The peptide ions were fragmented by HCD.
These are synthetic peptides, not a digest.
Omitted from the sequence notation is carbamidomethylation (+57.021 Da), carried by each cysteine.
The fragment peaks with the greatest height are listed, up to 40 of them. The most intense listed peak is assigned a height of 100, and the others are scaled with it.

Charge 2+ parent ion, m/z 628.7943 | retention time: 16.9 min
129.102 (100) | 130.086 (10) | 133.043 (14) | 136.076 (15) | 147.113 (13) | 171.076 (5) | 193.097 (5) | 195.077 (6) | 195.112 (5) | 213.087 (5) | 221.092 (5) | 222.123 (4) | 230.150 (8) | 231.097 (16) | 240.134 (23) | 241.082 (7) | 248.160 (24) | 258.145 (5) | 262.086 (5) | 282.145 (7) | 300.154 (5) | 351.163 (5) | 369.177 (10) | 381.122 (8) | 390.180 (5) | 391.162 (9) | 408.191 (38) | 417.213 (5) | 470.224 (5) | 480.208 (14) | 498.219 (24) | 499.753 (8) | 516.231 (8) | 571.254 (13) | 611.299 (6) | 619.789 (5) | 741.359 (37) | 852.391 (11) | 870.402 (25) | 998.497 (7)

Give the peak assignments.
* 129.102 = y1-H2O
* 408.191 = y3
* 741.359 = y6
* 870.402 = y7
* 248.160 = y2
* 498.219 = b4-H2O
* 240.134 = internal EK-H2O
* 231.097 = a2
* 136.076 = Imm-Y
* 133.043 = Imm-C(cam)
* 147.113 = y1
* 571.254 = y4
* 852.391 = y7-H2O
* 369.177 = b3-H2O
* 130.086 = y1-NH3
* 391.162 = y3-NH3
* 516.231 = b4
* 499.753 = y8++
* 381.122 = internal GYC
* 230.150 = y2-H2O
* 998.497 = y8
* 241.082 = b2-H2O
* 282.145 = internal ELG-H2O
* 611.299 = b5-H2O
* 619.789 = prec-H2O++
* 258.145 = internal EK
* 262.086 = internal CT
* 390.180 = y3-H2O
* 221.092 = internal GY
* 300.154 = internal ELG
* 193.097 = internal GY-CO

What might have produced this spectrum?
EEKELGYCTK (99%)

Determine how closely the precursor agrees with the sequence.
The computed m/z is 628.7950; the error is therefore -1.1 ppm.